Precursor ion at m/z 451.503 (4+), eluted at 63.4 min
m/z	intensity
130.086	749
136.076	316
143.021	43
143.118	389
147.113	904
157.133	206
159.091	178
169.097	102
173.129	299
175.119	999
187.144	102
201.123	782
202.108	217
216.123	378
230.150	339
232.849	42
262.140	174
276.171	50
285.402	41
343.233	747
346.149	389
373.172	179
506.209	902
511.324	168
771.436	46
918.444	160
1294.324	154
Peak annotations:
147.113,y1 +K
262.140,y2 +N[Deamidated]
506.209,y4 +N[Deamidated]E
918.444,y8
230.150,b2 +TK
343.233,b3 +I
511.324,b5 +PA
771.436,b14++
130.086,y1-NH3
373.172,y3-H2O
169.097,internal PA
276.171,internal FK
Suggested sequence: TKIPAVFKIDALN[Deamidated]EN[Deamidated]K (0.90)
Elemental formula: C82H135N19O26 | Theoretical neutral mass: 1801.9826 Da | Explained intensity: 50% | Bond coverage: 7 of 15 | Organism: Bos taurus | Stretches of unproven order: T1-K2, P4-A5, V6-K8, I9-L12, N13-E14

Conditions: The sample was sourced from Homo sapiens. For digestion, trypsin was used. Which instrument? Q Exactive.